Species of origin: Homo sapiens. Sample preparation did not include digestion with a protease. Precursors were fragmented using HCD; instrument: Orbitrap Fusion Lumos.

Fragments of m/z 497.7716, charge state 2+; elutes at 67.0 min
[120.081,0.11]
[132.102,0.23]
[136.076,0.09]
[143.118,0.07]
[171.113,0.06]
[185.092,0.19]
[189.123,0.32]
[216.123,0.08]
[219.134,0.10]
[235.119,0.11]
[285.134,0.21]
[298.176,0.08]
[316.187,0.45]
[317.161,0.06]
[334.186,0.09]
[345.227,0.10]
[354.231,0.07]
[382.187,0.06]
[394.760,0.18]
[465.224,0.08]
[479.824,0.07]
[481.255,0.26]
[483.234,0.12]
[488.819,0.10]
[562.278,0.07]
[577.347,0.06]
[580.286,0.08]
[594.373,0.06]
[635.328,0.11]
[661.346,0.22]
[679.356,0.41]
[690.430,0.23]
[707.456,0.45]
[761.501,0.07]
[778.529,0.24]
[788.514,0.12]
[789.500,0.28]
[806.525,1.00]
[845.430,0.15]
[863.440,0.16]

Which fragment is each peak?
132.10: y1 +I; 219.13: y2 +S; 316.19: y3 +P; 334.19: b3 +VPH; 481.26: b4 +F; 679.36: b6 +PT; 863.44: b8 +PS; 298.18: y3-H2O; 845.43: b8-H2O; 382.19: int(PHF); 483.23: int(HFPT); 580.29: int(PHFPT); 120.08: F immonium

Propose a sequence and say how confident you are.
VPHFPTPSI (prob. 0.99)

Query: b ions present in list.
b3, b4, b6 and b8.